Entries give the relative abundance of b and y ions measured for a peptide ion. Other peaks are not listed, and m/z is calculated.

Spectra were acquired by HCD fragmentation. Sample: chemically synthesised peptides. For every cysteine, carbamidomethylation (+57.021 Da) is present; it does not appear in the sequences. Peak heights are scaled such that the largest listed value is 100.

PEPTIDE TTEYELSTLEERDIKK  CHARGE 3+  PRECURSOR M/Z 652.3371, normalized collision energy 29
147.113: 9 <y1>
203.103: 34 <b2>
275.208: 7 <y2>
332.145: 7 <b3>
388.292: 9 <y3>
503.319: 1 <y4>
515.798: 1 <y8++>
566.322: 4 <y9++>
609.838: 17 <y10++>
659.420: 2 <y5>
666.380: 29 <y11++>
730.901: 40 <y12++>
788.462: 2 <y6>
812.433: 75 <y13++>
876.954: 100 <y14++>
917.505: 2 <y7>
927.478: 16 <y15++>
1030.589: 2 <y8>
1131.637: 2 <y9>
1218.669: 4 <y10>

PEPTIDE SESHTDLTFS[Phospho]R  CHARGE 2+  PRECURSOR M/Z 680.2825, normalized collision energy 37
175.119: 49 <y1>
217.082: 100 <b2>
441.173: 62 <b4>
542.221: 26 <b5>
657.247: 45 <b6>
770.332: 17 <b7>

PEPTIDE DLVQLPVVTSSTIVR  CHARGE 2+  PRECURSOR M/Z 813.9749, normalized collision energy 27
229.118: 13 <b2>
328.187: 13 <b3>
456.245: 15 <b4>
529.814: 6 <y10++>
569.329: 12 <b5>
586.356: 3 <y11++>
662.383: 2 <y6>
763.431: 8 <y7>
862.499: 4 <y8>
961.568: 3 <y9>
1058.620: 100 <y10>
1171.704: 13 <y11>
1299.763: 8 <y12>